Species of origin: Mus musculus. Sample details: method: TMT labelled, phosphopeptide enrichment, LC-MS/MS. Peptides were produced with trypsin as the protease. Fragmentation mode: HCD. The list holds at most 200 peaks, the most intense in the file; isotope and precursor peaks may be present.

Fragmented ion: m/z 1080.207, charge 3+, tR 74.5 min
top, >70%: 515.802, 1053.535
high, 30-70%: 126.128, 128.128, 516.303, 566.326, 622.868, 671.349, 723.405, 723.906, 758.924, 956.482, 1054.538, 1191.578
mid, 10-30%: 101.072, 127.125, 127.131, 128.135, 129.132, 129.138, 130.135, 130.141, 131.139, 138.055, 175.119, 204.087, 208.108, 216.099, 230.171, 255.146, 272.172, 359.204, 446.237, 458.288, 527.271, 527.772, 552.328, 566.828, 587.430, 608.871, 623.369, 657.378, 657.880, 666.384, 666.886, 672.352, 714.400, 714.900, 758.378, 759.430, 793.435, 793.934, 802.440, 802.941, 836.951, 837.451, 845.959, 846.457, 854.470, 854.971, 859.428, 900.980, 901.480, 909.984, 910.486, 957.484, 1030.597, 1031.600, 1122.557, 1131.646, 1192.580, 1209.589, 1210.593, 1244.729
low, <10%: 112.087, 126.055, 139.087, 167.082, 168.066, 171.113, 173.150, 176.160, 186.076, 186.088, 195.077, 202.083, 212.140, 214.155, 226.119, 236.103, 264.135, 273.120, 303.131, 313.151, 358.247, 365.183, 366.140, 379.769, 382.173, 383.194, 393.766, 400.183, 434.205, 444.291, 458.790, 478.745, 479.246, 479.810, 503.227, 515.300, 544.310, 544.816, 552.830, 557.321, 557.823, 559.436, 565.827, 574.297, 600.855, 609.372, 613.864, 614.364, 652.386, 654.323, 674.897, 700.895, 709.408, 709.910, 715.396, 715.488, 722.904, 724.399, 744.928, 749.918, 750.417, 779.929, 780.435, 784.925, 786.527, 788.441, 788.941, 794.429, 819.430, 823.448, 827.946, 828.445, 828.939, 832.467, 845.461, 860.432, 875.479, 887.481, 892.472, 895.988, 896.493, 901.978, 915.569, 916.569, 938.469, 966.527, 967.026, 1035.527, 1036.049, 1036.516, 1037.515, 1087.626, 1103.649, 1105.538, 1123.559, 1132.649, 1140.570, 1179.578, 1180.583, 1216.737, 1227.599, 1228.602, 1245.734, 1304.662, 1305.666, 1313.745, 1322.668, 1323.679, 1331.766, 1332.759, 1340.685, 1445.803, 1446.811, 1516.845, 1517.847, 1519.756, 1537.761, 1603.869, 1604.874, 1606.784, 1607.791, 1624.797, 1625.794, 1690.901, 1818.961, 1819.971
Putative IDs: {"(tmt)-K(tmt)QAEDTISNASSQLSS(ph)PPTSPQSSPR": "98%"}
Molecular formula: C126[13C]8H223N36[15N]2O52P; Share of listed intensity explained: 80%; Species: Mus musculus; Measured neutral mass: 3237.599 Da
Peak annotations:
ion	m/z
y(1)	175.119
y(2)	272.172
y(3)	359.204
y(4)	446.237
y(5)	574.297
y(6)	671.349
y(7)	758.378
y(8)	859.428
y(9)	956.482
y(9)++	478.745
y(10)	1053.535
y(10)++	527.271
b(1)	587.430
b(2)	715.488
b(2)++	358.247
b(3)	786.527
b(3)++	393.766
b(4)	915.569
b(4)++	458.288
b(5)	1030.597
b(5)++	515.802
b(6)	1131.646
b(6)++	566.326
b(7)	1244.729
b(7)++	622.868
b(8)	1331.766
b(8)++	666.384
b(9)	1445.803
b(9)++	723.405
b(10)	1516.845
b(10)++	758.924
b(11)	1603.869
b(11)++	802.440
b(12)	1690.901
b(12)++	845.959
b(13)	1818.961
b(13)++	909.984
b(14)++	966.527
y(2)-NH3	255.146
y(6)-NH3	654.323
y(9)-H2O	938.469
y(10)-H2O	1035.527
y(10)-NH3	1036.516
y(11)-H3PO4	1122.557
y(12)-H3PO4	1209.589
y(13)-H3PO4	1322.668
y(15)-H3PO4	1537.761
y(16)-H3PO4	1624.797
b(6)-H2O++	557.321
b(7)-H2O++	613.864
b(8)-H2O	1313.745
b(8)-H2O++	657.378
b(9)-H2O++	714.400
b(10)-H2O++	749.918
b(10)-NH3++	750.417
b(11)-H2O++	793.435
b(11)-NH3++	793.934
b(12)-H2O++	836.951
b(13)-H2O++	900.980
b(13)-NH3++	901.480
a(1)	559.436
a(6)	1103.649
a(7)	1216.737
NA internal	186.088
SN internal	202.083
SQ internal	216.099
PQ internal	226.119
SNA internal	273.120
SSQ internal	303.131
SPQ internal	313.151
PPTS internal	383.194
SPQS internal	400.183
imm. Q	101.072
imm. R-NH3	112.087
cleaved tag	230.171
reporter	126.128
reporter	127.125
reporter	127.131
reporter	128.128
reporter	128.135
reporter	129.132
reporter	129.138
reporter	130.135
reporter	130.141
reporter	131.139
b(4)++ isotope	458.790
y(9)++ isotope	479.246
b(5)++ isotope	516.303
y(10)++ isotope	527.772
b(6)-H2O++ isotope	557.823
b(6)++ isotope	566.828
b(7)-H2O++ isotope	614.364
b(7)++ isotope	623.369
b(8)-H2O++ isotope	657.880
b(8)++ isotope	666.886
y(6) isotope	672.352
b(9)-H2O++ isotope	714.900
b(9)-H2O++ 2nd isotope	715.396
b(9)++ isotope	723.906
b(10)++ isotope	759.430
b(11)-NH3++ isotope	794.429
b(11)++ isotope	802.941
b(12)-H2O++ isotope	837.451
b(12)++ isotope	846.457
y(8) isotope	860.432
b(13)-NH3++ isotope	901.978
b(13)++ isotope	910.486
b(4) isotope	916.569
y(9) isotope	957.484
b(14)++ isotope	967.026
b(5) isotope	1031.600
y(10)-NH3 isotope	1037.515
y(10) isotope	1054.538
y(11)-H3PO4 isotope	1123.559
b(6) isotope	1132.649
y(12)-H3PO4 isotope	1210.593
b(7) isotope	1245.734
y(13)-H3PO4 isotope	1323.679
b(8) isotope	1332.759
b(9) isotope	1446.811
b(10) isotope	1517.847
b(11) isotope	1604.874
y(16)-H3PO4 isotope	1625.794
b(13) isotope	1819.971